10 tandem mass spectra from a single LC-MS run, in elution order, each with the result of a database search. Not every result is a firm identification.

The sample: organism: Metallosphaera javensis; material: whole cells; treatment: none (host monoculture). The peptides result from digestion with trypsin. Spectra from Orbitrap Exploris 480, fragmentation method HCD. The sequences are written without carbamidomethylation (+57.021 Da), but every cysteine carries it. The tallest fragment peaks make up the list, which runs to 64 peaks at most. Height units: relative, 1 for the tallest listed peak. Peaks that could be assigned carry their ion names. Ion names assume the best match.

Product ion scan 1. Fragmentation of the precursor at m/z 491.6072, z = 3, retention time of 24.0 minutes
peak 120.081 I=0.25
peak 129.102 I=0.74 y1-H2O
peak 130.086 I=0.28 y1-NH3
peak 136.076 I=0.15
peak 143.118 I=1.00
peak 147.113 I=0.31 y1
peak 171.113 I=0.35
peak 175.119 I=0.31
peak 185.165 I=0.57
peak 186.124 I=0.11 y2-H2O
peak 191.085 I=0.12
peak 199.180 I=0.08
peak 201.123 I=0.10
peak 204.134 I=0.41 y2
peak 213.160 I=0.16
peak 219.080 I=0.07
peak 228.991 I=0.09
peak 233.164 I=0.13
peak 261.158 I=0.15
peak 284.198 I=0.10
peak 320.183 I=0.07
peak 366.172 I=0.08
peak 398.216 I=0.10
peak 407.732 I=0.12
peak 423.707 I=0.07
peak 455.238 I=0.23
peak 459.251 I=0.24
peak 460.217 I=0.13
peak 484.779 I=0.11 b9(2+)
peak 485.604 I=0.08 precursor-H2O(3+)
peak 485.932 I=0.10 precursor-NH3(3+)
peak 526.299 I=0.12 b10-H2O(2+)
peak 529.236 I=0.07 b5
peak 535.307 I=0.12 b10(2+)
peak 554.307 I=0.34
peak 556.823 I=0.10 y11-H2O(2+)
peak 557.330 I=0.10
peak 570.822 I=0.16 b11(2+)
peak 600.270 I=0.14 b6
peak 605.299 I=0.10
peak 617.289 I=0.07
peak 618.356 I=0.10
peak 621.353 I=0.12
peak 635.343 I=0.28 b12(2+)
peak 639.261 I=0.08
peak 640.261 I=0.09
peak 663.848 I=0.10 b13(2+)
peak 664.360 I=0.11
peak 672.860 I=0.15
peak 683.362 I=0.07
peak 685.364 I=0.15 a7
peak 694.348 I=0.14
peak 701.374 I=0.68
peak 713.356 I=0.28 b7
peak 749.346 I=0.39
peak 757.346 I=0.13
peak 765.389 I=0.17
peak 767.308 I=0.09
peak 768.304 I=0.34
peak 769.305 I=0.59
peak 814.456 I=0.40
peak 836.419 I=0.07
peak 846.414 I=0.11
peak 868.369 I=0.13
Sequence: RDAEGALK(me)LTAEGK
Conf.: fairly high

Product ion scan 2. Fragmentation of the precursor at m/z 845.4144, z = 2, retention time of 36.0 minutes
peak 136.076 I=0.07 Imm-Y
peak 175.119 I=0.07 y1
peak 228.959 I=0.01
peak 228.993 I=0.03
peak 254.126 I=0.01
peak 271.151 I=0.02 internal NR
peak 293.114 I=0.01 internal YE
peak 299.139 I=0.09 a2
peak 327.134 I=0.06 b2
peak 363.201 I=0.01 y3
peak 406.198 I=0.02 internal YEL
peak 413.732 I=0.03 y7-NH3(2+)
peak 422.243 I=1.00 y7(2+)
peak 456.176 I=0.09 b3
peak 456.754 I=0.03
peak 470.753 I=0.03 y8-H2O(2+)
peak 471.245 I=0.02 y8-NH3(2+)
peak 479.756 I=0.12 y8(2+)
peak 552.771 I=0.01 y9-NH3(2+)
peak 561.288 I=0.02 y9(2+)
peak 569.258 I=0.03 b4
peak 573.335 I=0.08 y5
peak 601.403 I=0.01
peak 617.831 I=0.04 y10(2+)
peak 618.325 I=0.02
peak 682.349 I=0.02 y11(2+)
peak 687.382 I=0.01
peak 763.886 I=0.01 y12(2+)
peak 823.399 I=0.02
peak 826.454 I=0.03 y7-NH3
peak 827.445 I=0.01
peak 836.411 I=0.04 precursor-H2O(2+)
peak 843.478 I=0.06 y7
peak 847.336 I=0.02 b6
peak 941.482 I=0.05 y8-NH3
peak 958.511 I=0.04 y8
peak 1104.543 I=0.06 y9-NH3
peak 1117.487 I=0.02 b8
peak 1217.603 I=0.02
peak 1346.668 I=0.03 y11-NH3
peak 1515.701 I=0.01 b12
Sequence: YYELYN(deam)NRPISTR
Conf.: high

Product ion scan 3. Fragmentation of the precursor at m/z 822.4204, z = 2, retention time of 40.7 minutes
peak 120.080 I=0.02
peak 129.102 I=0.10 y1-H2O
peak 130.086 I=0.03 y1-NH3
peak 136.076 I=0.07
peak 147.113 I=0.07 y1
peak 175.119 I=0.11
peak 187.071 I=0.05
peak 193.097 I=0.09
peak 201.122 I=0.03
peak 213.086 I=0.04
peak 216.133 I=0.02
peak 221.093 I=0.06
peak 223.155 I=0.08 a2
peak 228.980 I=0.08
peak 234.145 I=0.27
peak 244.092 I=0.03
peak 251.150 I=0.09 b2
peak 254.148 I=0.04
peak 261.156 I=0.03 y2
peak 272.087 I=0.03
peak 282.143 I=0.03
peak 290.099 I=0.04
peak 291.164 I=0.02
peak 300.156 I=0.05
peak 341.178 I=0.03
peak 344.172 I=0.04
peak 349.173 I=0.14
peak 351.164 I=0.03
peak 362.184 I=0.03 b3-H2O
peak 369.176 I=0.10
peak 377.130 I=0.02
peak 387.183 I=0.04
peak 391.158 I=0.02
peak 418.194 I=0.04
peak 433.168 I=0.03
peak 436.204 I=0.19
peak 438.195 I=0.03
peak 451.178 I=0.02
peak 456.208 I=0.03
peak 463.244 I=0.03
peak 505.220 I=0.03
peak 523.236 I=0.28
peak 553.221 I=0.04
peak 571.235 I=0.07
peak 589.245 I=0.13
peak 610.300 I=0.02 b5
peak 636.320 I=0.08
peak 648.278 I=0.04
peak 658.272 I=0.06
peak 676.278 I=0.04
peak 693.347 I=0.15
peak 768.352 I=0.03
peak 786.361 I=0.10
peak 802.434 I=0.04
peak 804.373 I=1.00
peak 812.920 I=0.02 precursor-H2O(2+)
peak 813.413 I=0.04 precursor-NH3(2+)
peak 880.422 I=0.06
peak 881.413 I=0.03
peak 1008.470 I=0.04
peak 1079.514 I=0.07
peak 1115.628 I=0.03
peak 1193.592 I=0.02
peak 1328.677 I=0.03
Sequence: HLEMVGVQVEM(ox)INK with an M+1 precursor
Conf.: low
Next best: HLEM(ox)VGVQVEMINK with an M+1 precursor - very low

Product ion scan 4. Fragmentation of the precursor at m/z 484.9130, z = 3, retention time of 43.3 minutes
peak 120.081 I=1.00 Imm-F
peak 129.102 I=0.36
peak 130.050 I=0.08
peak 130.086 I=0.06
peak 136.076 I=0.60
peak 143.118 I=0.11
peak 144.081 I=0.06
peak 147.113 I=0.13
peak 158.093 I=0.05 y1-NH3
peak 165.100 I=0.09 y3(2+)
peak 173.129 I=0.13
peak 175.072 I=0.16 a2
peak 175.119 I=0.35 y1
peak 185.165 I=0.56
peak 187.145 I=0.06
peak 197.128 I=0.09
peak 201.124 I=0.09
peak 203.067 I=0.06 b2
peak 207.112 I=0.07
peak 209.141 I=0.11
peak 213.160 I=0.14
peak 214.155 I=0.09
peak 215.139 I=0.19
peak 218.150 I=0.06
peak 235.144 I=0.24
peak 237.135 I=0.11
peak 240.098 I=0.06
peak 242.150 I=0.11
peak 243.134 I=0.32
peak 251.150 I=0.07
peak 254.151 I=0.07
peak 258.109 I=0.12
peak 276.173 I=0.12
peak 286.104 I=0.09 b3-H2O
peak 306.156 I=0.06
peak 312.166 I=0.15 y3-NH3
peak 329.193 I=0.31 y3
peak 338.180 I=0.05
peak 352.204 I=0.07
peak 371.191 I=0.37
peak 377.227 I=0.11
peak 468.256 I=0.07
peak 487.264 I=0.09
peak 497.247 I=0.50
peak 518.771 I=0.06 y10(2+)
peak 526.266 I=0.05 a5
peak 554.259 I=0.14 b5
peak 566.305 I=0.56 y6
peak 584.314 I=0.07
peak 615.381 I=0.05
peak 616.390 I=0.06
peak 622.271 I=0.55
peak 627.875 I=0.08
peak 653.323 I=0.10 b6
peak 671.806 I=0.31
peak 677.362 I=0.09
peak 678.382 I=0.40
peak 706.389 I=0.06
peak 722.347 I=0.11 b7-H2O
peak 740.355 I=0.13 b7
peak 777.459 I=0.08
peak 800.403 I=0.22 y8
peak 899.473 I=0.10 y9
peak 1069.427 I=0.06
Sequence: DSTIHVSFPS(-h2o)APGR
Conf.: low
Next best: DSTIHVS(-h2o)FPSAPGR - very low

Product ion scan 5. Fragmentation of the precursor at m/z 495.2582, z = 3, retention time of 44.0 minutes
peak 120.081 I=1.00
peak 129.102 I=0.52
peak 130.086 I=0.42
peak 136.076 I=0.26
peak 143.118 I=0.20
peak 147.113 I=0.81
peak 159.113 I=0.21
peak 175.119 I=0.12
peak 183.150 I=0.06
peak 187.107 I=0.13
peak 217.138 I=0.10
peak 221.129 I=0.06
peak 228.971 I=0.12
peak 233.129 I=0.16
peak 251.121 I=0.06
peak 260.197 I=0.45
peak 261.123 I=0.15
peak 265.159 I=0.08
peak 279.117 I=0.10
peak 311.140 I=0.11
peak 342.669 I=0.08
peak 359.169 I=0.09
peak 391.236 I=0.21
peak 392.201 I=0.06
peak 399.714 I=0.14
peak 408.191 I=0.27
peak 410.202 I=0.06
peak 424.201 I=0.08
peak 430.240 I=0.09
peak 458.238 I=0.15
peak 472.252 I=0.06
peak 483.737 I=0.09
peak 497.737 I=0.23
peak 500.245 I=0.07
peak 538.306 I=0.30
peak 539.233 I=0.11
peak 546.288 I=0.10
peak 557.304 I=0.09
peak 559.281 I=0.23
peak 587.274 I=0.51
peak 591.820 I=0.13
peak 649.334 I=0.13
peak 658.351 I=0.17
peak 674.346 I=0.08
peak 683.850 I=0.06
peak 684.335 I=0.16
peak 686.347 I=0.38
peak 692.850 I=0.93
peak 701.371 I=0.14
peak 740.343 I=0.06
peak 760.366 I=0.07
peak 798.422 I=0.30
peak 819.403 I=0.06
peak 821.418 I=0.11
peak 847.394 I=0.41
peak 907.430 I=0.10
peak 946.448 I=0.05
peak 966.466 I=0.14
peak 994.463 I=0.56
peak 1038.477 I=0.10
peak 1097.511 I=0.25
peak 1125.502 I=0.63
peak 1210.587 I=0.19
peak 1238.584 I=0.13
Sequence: not identified

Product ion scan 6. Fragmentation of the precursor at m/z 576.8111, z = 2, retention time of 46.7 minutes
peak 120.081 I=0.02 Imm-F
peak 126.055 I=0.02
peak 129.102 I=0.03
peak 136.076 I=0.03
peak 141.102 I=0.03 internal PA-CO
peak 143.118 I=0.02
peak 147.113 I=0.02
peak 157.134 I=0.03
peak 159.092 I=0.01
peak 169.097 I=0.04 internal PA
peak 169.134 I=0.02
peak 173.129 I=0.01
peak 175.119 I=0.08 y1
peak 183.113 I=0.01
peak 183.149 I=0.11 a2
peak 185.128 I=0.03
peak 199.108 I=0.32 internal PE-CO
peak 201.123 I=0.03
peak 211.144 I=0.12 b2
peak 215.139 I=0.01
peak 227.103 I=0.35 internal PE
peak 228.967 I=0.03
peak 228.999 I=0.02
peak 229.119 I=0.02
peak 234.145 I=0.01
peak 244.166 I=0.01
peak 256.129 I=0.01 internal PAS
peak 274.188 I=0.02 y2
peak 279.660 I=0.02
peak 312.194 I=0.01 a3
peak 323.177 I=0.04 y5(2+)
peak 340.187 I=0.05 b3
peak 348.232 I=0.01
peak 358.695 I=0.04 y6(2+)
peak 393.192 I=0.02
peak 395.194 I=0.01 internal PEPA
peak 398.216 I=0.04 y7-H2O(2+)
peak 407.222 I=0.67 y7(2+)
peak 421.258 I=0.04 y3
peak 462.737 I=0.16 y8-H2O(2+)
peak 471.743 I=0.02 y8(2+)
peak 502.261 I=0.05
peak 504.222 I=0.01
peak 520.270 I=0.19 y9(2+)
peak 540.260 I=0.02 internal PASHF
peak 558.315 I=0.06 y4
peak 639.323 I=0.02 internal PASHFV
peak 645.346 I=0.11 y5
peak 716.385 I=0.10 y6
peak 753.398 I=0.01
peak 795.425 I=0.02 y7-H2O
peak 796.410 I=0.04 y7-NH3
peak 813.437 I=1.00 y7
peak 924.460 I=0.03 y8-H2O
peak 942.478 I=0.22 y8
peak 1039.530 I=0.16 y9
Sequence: IPEPASHFVR
Conf.: high

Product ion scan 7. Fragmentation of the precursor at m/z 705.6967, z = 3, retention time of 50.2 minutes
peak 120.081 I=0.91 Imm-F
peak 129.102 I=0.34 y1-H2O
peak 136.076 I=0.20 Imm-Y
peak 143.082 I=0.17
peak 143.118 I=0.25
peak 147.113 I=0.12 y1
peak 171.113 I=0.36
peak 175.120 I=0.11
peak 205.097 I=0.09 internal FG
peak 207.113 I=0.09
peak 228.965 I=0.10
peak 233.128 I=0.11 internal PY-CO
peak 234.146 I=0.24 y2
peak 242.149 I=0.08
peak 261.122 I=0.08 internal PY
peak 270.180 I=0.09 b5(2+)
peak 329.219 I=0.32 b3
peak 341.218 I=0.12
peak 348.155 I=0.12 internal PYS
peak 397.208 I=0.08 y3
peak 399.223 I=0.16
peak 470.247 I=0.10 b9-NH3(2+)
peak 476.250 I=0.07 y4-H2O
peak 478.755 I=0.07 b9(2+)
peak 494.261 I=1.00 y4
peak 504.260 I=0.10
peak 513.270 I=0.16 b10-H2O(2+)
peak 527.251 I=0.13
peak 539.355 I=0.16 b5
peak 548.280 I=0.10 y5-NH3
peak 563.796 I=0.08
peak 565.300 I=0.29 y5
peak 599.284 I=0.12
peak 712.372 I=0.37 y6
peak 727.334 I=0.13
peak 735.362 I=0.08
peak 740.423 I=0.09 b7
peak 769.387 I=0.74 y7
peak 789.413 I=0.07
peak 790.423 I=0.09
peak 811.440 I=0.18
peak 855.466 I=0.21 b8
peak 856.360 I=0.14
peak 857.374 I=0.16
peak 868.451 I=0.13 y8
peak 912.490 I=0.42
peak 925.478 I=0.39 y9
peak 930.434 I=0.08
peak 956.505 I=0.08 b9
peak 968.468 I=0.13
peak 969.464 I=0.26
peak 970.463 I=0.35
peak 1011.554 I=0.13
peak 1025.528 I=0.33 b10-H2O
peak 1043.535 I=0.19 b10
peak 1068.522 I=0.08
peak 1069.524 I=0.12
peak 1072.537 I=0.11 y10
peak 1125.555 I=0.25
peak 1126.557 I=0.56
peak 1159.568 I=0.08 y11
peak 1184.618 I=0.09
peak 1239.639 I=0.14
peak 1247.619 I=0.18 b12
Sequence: K(me)SVPLSNDTSFGVGFAPYSK
Conf.: fairly high

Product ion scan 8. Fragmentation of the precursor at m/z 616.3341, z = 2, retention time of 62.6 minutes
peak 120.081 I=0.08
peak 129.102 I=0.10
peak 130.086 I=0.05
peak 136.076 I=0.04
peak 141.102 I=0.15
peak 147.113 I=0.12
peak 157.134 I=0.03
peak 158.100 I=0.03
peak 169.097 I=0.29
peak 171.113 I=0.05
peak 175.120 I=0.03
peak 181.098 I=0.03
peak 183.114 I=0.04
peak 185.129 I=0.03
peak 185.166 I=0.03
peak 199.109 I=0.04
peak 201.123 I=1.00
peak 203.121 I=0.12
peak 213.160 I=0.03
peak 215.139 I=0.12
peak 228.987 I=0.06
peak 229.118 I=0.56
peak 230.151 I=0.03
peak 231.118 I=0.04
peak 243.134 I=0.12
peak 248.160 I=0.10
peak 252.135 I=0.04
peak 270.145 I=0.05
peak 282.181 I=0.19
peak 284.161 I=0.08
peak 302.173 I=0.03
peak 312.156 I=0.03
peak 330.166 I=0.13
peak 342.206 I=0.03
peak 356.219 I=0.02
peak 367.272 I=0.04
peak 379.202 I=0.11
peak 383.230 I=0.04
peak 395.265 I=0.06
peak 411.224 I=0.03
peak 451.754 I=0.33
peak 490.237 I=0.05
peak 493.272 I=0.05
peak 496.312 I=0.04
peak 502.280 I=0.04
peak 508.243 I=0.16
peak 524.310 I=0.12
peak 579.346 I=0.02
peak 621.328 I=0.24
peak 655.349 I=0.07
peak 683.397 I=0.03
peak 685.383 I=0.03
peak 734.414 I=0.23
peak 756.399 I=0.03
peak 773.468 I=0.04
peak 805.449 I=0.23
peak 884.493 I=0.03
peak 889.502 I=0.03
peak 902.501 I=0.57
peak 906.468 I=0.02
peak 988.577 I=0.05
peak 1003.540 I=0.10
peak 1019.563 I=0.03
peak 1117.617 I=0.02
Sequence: not identified

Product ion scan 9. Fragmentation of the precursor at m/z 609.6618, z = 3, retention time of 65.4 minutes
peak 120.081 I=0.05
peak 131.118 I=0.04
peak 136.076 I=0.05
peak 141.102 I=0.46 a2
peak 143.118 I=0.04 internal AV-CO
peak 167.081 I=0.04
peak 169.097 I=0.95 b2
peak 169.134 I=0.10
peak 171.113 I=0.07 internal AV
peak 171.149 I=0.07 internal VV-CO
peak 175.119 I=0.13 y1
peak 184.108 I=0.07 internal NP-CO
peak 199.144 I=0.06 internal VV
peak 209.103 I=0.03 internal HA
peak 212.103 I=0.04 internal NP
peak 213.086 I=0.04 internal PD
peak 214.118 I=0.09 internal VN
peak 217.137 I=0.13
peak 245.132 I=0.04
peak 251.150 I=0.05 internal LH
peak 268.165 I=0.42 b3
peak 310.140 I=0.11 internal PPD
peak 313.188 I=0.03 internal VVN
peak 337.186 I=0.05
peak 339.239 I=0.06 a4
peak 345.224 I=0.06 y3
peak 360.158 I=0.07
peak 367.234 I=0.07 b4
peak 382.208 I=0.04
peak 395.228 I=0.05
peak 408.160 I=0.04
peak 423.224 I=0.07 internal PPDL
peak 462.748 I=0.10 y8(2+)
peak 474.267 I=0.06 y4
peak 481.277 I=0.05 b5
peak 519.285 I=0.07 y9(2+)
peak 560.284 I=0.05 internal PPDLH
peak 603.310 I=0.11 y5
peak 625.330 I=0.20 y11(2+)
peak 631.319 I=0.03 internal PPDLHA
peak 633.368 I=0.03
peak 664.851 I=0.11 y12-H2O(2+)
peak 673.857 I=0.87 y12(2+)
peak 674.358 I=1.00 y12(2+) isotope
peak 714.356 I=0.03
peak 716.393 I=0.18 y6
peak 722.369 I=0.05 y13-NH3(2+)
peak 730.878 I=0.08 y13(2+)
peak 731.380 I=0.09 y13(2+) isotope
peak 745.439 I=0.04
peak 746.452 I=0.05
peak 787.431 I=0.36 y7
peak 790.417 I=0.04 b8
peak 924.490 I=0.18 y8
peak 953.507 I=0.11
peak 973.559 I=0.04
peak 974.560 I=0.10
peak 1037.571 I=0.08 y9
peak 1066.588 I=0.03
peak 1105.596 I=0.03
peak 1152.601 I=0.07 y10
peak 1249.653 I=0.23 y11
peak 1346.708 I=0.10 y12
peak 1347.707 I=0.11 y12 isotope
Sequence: PAVVNPPDLHAIEEAVR
Conf.: high

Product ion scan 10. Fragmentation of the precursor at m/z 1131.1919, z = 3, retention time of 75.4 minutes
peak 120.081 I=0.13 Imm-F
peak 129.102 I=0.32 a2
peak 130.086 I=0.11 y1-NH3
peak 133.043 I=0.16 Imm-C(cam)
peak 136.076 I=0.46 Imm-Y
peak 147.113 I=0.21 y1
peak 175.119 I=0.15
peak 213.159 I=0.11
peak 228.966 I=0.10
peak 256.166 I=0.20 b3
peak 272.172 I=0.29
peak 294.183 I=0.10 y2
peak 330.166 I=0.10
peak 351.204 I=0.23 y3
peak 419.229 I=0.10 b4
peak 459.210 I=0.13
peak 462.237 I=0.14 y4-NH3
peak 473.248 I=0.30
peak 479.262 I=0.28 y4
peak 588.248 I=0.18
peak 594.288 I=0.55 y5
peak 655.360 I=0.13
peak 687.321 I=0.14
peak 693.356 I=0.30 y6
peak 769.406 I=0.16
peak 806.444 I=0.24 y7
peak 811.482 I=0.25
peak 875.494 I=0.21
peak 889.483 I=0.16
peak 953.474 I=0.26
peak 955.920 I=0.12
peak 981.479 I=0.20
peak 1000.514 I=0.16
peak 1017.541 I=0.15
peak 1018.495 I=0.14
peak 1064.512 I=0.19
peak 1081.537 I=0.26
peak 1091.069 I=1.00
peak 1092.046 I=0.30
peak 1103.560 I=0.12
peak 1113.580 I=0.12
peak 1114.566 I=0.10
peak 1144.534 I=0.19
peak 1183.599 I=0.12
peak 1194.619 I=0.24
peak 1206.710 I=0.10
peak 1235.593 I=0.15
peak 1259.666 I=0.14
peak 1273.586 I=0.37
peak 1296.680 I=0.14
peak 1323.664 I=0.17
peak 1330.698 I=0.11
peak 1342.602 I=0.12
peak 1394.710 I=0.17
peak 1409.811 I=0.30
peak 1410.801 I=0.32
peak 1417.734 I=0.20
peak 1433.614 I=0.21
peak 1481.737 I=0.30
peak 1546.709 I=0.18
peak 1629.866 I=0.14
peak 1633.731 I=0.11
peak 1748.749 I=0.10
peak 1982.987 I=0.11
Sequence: GVVYIHGGPDYECLSN(deam)YSAEIQMLVDQGFK with an M+1 precursor
Conf.: medium
Next best: GVVYIHGGPDYECLSNYSAEIQ(deam)MLVDQGFK with an M+1 precursor - very low